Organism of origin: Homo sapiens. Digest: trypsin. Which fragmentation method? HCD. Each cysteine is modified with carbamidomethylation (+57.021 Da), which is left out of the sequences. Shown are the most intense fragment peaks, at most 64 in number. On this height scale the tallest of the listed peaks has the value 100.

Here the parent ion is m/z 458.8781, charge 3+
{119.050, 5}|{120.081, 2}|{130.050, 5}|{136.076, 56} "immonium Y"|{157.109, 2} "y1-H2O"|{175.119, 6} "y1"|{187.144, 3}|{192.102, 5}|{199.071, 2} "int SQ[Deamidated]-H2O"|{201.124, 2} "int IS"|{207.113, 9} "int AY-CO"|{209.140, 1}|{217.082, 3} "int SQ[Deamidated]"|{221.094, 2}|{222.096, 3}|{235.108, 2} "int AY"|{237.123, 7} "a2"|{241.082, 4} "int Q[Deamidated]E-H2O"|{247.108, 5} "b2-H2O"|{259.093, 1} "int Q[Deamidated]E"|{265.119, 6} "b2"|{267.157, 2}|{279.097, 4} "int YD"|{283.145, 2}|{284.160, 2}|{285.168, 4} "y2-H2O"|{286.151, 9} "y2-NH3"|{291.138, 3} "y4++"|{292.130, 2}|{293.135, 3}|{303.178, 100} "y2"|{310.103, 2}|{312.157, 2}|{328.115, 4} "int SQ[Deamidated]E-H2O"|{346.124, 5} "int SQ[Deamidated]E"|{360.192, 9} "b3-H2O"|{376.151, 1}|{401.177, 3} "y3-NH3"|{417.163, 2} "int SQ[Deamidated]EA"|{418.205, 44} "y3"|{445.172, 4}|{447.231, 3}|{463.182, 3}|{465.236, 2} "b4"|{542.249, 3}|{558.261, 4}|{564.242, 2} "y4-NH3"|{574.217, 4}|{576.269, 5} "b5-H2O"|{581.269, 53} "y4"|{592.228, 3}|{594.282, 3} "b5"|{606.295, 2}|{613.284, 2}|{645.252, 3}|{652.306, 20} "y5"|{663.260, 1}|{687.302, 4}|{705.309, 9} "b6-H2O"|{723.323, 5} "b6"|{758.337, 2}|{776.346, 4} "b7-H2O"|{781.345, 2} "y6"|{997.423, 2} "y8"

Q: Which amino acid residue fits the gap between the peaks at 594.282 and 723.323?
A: The gap equals 129.041 and corresponds to glutamate (E), which has a residue mass of 129.043.

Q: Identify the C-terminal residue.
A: The residue is arginine (R).

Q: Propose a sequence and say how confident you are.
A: YTISQ[Deamidated]EAYDQR - secure

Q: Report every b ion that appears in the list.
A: b2, b4, b5 and b6.